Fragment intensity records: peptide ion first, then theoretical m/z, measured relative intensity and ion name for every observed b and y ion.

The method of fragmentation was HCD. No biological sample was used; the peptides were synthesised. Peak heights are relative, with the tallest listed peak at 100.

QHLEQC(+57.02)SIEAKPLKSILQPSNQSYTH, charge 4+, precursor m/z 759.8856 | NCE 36
933.406, int 100 y8
156.077, int 96 y1
257.124, int 43 y2
507.220, int 28 y4
836.353, int 25 y7
266.125, int 24 b2
749.321, int 19 y6
467.207, int 18 y8^2
420.188, int 16 y3
508.251, int 15 b4
636.310, int 12 b5
379.209, int 12 b3
635.278, int 10 y5
883.373, int 9 b7
1196.536, int 8 b10
129.066, int 7 y2^2
796.341, int 6 b6
1174.549, int 5 y10
318.659, int 4 b5^2
856.952, int 4 y15^2
1125.499, int 4 b9
751.884, int 3 y13^2
767.888, int 3 b13^2
996.457, int 3 b8
920.999, int 3 y16^2

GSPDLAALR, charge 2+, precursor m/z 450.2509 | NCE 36
658.388, int 100 y6
543.361, int 86 y5
430.277, int 56 y4
755.441, int 25 y7
175.119, int 23 y1
359.240, int 21 y3
378.224, int 14 y7^2
145.061, int 7 b2
288.203, int 5 y2
272.184, int 1 y5^2

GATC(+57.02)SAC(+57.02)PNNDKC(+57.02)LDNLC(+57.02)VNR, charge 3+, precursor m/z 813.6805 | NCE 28
866.399, int 100 y14^2
1025.449, int 56 y17^2
946.414, int 46 y15^2
981.933, int 31 y16^2
1105.464, int 22 y18^2
775.388, int 20 y6
548.261, int 18 y4
890.415, int 17 y7
230.114, int 15 b3
1163.530, int 10 y9
1003.499, int 9 y8
289.162, int 9 y2
661.345, int 7 y5
129.066, int 7 b2
760.851, int 7 y12^2
388.230, int 6 y3
1155.988, int 5 y19^2
708.244, int 5 b7
390.144, int 5 b4
817.872, int 5 y13^2
477.176, int 5 b5
646.316, int 4 y10^2
175.119, int 4 y1
1291.625, int 4 y10
703.829, int 4 y11^2
1731.790, int 2 y14
718.771, int 1 b13^2
1406.651, int 1 y11
1276.505, int 1 b12

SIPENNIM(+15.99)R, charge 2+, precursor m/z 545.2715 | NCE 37
445.213, int 100 y7^2
663.324, int 75 y5
792.367, int 66 y6
889.420, int 42 y7
201.123, int 32 b2
175.119, int 26 y1
549.281, int 15 y4
322.154, int 13 y2
435.238, int 10 y3
396.687, int 1 y6^2

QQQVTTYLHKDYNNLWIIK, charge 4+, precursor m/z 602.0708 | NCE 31
559.360, int 100 y4
147.113, int 70 y1
722.391, int 69 y11^2
260.197, int 67 y2
373.281, int 34 y3
778.933, int 34 y12^2
910.988, int 33 y14^2
860.464, int 29 y13^2
641.344, int 25 y15^3
961.512, int 23 y15^2
672.444, int 22 y5
257.124, int 21 b2
484.251, int 16 b4
653.861, int 15 y10^2
962.494, int 15 b8
1178.620, int 14 y9
786.487, int 8 y6
607.661, int 8 y14^3
674.367, int 6 y16^3
1306.715, int 6 y10
385.183, int 6 b3
616.308, int 5 b15^3

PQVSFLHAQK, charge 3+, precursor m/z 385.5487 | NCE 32
226.119, int 100 b2
483.267, int 63 y4
346.208, int 54 y3
830.452, int 41 y7
147.113, int 34 y1
325.187, int 31 b3
596.352, int 29 y5
242.137, int 28 y4^2
275.171, int 21 y2
412.219, int 19 b4
743.420, int 15 y6
465.264, int 15 y8^2
672.372, int 12 b6
405.219, int 12 b7^2
415.730, int 10 y7^2
372.214, int 8 y6^2
559.287, int 8 b5
298.679, int 6 y5^2
138.089, int 3 y2^2
929.520, int 2 y8
440.737, int 2 b8^2

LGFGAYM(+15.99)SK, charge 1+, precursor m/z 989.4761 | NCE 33
381.180, int 100 y3
544.244, int 67 y4
446.240, int 45 b5
234.145, int 38 y2
672.302, int 31 y6
609.303, int 26 b6
819.371, int 24 y7
615.281, int 21 y5
876.392, int 19 y8
147.113, int 11 y1
318.181, int 7 b3
756.339, int 7 b7
843.371, int 5 b8

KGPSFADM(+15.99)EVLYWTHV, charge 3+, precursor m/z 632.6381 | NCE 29
818.420, int 100 y6
705.336, int 96 y5
979.419, int 87 b9
255.145, int 67 y2
542.272, int 54 y4
490.213, int 53 b9^2
356.193, int 42 y3
425.692, int 36 b8^2
703.341, int 34 b7
1078.487, int 32 b10
850.376, int 27 b8
118.086, int 17 y1
539.747, int 13 b10^2
917.488, int 12 y7
353.171, int 11 y5^2
517.277, int 11 b5
1191.571, int 8 b11
409.713, int 8 y6^2
1046.531, int 6 y8
596.289, int 5 b11^2
186.124, int 4 b2
370.208, int 4 b4
352.174, int 3 b7^2